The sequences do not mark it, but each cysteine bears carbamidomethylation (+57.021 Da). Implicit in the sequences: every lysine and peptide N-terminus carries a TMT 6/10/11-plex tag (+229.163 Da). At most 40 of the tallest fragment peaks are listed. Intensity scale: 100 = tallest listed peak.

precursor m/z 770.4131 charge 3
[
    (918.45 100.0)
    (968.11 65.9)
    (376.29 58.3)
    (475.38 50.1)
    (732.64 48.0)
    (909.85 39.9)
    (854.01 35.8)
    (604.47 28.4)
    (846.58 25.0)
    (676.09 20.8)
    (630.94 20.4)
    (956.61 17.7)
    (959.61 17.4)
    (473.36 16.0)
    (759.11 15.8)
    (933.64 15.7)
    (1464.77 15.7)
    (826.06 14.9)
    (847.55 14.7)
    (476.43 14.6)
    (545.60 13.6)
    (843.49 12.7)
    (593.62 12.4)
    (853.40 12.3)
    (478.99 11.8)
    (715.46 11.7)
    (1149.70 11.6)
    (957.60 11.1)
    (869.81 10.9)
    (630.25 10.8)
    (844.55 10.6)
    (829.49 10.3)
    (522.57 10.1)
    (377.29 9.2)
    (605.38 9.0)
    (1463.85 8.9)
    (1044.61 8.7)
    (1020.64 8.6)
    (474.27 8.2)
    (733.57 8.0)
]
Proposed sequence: ENQLQ(+0.98)LSCFINQEVK, 35% or ENQ(+0.98)LQLSCFINQEVK, 35% or EN(+0.98)QLQLSCFINQEVK, 20%
The doubt is over which residue is modified.
Peaks accounted for for the first candidate:
- y1, 376.29
- y2, 475.38
- y3, 604.47
- y5, 846.58
- y6, 959.61
- b2, 473.36
- b5, 843.49
- b6, 956.61
- b6^2, 478.99
- b7^2, 522.57
- b9^2, 676.09
- b10, 1463.85
- b12^2, 853.40
- b13^2, 918.45
- y4-NH3, 715.46
- y5-NH3, 829.49
- b8-H2O^2, 593.62
- b10^2 or y4, 732.64
- y1 M+1, 377.29
- y2 M+1, 476.43
- y3 M+1, 605.38
- y5 M+1, 847.55
- b6 M+1, 957.60

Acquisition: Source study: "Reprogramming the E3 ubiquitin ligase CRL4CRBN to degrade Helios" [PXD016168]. Taxon: Homo sapiens. The sample: run type: fraction series; strain: Jurkat; material: cells; health: T-cell acute lymphoblastic leukemia cell line; time: 4 hours; tmt channels: vehicle (DMSO) x3, ALV1 1 µM, ALV2 1 µM; fraction: 13. Protease for the digest: trypsin. Setup: Orbitrap Fusion Lumos, CID. MS2 resolution: low (0.5 m/z tolerance).